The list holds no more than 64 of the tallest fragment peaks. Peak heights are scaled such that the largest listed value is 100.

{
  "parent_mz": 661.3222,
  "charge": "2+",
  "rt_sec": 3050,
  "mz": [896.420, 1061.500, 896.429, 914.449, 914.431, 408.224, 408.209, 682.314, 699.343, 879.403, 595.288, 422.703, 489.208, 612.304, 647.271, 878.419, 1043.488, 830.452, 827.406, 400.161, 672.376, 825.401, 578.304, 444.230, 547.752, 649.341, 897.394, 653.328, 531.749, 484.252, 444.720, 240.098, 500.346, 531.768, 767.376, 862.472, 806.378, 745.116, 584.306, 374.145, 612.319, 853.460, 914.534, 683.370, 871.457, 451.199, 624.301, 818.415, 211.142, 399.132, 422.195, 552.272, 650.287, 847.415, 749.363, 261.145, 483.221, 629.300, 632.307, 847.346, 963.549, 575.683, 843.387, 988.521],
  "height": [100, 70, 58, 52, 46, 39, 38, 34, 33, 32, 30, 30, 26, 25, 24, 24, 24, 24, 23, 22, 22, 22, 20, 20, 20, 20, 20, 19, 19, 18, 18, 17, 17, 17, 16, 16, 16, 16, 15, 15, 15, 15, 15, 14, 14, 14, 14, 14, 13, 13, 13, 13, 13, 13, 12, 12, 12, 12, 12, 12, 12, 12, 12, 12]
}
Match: QSPLWSGSAFIE - high
Monoisotopic mass: 1320.6350 Da
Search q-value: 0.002
Protein match: Peptidase, M16 family (CCNA_02721, A0A0H3CCX1)
Position in protein: 599-610
Specificity: one end was not made by the enzyme
Fragment ions: y(8) 896.420; b(10) 1061.500; b(9)-H2O 896.429; b(9) 914.431; b(4)-H2O 408.224; y(3) 408.209; b(6)-NH3 682.314; b(6) 699.343; b(5)-NH3 595.288; y(8)-H2O 878.419; b(10)-H2O 1043.488; b(8)-H2O 825.401; b(9)-NH3 897.394; internal SPLW 484.252; b(5) 612.319; internal PL 211.142; y(2) 261.145; b(8) 843.387

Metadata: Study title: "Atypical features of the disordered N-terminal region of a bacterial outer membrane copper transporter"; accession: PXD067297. The sample was prepared from Caulobacter vibrioides NA1000. Sample conditions: strain: NA1000; medium: PYE. Enzyme used for proteolysis: trypsin. The measurements were made on timsTOF Pro.